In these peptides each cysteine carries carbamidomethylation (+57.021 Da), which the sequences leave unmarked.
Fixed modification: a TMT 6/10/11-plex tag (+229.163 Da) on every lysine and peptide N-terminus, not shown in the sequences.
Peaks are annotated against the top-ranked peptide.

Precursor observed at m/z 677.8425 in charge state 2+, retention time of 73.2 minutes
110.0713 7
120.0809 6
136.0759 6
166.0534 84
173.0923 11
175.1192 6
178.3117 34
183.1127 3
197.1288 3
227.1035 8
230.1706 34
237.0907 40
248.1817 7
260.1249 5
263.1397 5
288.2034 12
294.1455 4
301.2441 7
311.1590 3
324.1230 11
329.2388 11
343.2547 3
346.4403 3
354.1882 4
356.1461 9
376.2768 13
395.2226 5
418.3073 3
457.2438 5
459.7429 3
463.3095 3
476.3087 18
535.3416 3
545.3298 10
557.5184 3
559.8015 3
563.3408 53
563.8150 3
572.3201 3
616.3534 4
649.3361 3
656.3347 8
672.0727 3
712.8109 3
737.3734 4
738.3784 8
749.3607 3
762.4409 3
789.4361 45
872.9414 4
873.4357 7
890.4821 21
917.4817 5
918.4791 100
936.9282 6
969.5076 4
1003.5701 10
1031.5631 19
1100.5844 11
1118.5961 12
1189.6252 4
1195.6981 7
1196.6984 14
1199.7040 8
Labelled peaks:
- 166.0534: y1
- 237.0907: y2
- 324.1230: y3
- 329.2388: b1
- 476.3087: b2
- 563.3408: b3
- 789.4361: b5
- 918.4791: b6
- 1031.5631: b7
- 1118.5961: b8
- 1189.6252: b9
- 173.0923: y2-CH4SO
- 260.1249: y3-CH4SO
- 545.3298: b3-H2O
- 1100.5844: b8-H2O
- 301.2441: a1
- 535.3416: a3
- 890.4821: a6
- 1003.5701: a7
- 227.1035: internal-PE
- 356.1461: internal-PEE
- 120.0809: imm(F)
- 230.1706: tag ion
Putative peptide: VFSPEEISAM[+15.9949]
Match probability: 99%
PTMs: oxidation on M10
Elemental formula: C57[13C]4H96N11[15N]O20S
Theoretical neutral mass: 1353.6689 Da
Share of listed intensity explained: 69%
Bond coverage: 8 of 9
Measured neutral mass: 1353.670 Da
Order not fixed by the main ion series: P4-E5

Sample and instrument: The material is from Arabidopsis thaliana. Conditions of this sample: strain: Col-4; material: seedlings; genotype: wild type; medium: half-strength Murashige and Skoog, 1% sucrose, agar; fraction: 5. The enzyme used for digestion was trypsin. Instrument = Orbitrap Fusion Lumos; fragmentation = HCD.